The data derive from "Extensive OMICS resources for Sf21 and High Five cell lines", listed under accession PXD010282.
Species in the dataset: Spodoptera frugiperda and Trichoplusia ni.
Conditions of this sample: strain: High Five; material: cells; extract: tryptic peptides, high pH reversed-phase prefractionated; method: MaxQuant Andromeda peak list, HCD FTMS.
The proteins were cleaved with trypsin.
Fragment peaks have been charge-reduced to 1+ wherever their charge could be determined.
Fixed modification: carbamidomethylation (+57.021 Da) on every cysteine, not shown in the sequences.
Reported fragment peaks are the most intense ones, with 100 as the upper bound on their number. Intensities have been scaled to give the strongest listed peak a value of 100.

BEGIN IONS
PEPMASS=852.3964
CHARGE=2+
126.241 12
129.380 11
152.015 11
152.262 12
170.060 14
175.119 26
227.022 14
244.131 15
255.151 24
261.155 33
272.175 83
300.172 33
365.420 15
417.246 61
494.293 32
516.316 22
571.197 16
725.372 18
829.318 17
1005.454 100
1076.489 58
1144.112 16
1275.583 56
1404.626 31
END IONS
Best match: WLEAQAGDDN(+0.98)SVLER
Confidence: fairly high
Mods: deamidation on N10 | Matched intensity: 64% | Bond coverage: 7 of 14 | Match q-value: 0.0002 | Species: Trichoplusia ni | Measured neutral mass: 1702.778 Da
Peak labels:
mz,ion
175.119,y1
272.175,a2
300.172,b2
417.246,y3
516.316,y4
1005.454,y9
1076.489,y10
1275.583,y12
1404.626,y13